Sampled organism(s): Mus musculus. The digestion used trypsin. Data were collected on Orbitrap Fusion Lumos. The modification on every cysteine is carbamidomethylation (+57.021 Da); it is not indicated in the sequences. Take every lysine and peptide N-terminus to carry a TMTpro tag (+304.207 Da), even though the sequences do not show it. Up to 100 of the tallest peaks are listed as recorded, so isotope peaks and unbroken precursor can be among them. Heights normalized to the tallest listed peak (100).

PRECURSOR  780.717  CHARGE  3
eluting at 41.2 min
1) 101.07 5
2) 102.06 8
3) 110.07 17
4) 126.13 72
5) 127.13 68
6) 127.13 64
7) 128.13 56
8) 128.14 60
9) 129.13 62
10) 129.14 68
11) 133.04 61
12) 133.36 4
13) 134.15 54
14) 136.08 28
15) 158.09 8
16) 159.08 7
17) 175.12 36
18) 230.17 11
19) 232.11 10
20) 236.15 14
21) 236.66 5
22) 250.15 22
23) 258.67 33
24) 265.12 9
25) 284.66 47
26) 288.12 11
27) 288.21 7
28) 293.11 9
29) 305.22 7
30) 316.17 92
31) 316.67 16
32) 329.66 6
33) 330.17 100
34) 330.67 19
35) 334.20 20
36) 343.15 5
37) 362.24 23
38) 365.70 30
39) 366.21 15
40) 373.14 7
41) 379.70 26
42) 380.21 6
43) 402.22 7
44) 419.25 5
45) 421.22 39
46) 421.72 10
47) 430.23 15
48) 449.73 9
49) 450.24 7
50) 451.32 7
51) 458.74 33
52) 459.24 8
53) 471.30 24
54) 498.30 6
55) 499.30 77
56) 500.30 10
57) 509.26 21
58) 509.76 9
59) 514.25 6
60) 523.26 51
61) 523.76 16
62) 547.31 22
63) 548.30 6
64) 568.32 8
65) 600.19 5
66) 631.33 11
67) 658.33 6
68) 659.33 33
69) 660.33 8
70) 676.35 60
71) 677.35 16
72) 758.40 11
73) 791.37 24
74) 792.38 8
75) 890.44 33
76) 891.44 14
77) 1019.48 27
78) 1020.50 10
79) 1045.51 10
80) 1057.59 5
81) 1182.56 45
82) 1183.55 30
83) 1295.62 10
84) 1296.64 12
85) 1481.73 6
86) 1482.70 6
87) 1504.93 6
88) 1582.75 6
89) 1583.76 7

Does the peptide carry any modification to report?
No, none.

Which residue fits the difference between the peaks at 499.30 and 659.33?
Difference 160.03, in line with cysteine (C) with carbamidomethylation (residue mass 160.03).

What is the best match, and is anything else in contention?
GHCVTGEIYEVDEQMLR
Match probability: 0.99

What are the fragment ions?
immonium Q at 101.07; immonium E at 102.06; immonium H at 110.07; reporter ion at 126.13; reporter ion at 127.13; reporter ion at 127.13; reporter ion at 128.13; reporter ion at 128.14; reporter ion at 129.13; reporter ion at 129.14; immonium C(cam) at 133.04; reporter ion at 134.15; immonium Y at 136.08; y1-NH3 at 158.09; TG internal at 159.08; y1 at 175.12; b2²⁺ at 250.15; TGE internal at 288.12; y2 at 288.21; YE internal at 293.11; cleaved tag at 305.22; b3²⁺ at 330.17; b3²⁺+i at 330.67; b1 at 362.24; DEQ internal at 373.14; b4²⁺ at 379.70; b4²⁺+i at 380.21; y3-NH3 at 402.22; y3 at 419.25; b5-H2O²⁺ at 421.22; b5-H2O²⁺+i at 421.72; b5²⁺ at 430.23; b6-H2O²⁺ at 449.73; b6²⁺ at 458.74; b6²⁺+i at 459.24; a2 at 471.30; b2 at 499.30; b2+i at 500.30; b7-H2O²⁺ at 514.25; b7²⁺ at 523.26; y4 at 547.31; y4+i at 548.30; a3 at 631.33; y5-H2O at 658.33; b3 at 659.33; b3+i at 660.33; y5 at 676.35; y5+i at 677.35; b4 at 758.40; y6 at 791.37; y6+i at 792.38; y7 at 890.44; y7+i at 891.44; y8 at 1019.48; b7 at 1045.51; y9 at 1182.56; y10 at 1295.62; y13 at 1582.75; y13+i at 1583.76

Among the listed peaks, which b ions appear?
b1, b2, b3, b4, b5, b6 and b7.

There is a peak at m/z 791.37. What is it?
The peak at m/z 791.37 is assigned to y6, which represents the last 6 residues (DEQMLR), charge 1+.